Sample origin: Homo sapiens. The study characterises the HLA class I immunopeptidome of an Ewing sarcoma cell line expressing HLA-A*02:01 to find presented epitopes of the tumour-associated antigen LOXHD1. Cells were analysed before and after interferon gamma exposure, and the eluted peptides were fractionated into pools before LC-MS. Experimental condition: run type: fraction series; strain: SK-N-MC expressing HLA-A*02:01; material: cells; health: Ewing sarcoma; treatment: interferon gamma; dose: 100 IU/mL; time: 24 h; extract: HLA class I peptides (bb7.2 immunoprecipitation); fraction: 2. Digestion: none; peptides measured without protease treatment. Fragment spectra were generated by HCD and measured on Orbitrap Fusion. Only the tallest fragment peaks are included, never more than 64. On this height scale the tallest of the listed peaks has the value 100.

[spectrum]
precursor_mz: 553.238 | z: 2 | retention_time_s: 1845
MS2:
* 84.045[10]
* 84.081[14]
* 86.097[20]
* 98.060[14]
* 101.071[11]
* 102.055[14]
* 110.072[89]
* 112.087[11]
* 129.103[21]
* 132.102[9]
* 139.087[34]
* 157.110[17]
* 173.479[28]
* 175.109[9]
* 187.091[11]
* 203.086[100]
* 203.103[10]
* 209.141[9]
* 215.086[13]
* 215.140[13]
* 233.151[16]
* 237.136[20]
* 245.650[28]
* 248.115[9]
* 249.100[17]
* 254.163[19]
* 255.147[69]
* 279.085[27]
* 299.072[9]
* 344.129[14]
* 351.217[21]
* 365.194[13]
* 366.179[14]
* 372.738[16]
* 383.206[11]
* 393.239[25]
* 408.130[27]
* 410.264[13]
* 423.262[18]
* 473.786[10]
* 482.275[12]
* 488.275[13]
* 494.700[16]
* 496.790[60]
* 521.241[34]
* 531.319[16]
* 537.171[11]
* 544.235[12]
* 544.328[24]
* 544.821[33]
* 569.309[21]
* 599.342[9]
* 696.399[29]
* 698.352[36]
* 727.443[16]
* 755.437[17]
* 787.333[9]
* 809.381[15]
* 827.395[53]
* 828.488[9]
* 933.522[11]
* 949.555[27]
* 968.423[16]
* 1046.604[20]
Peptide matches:
1. M[Oxidation]MEESVQHV, probability 0.70
2. MM[Oxidation]EESVQHV, probability 0.25
Protein match: Protein Hook homolog 3 (HOOK3, Q86VS8)
Taxon: Homo sapiens
Fragment ions (first sequence): {"imm(E-H2O)": 84.05, "imm(Q)": 101.07, "imm(E)": 102.06, "imm(H)": 110.07, "b2-CH4SO": 215.09, "y2-H2O": 237.14, "y2": 255.15, "b2": 279.09, "b3-CH4SO": 344.13, "y3-H2O": 365.19, "y3-NH3": 366.18, "y3": 383.21, "b3": 408.13, "y4": 482.28, "b8^2+": 494.70, "precursor-CH4SO^2+": 521.24, "b4": 537.17, "precursor-H2O^2+": 544.24, "y5": 569.31, "y6": 698.35, "b7-CH4SO": 787.33, "y7-H2O": 809.38, "y7": 827.40}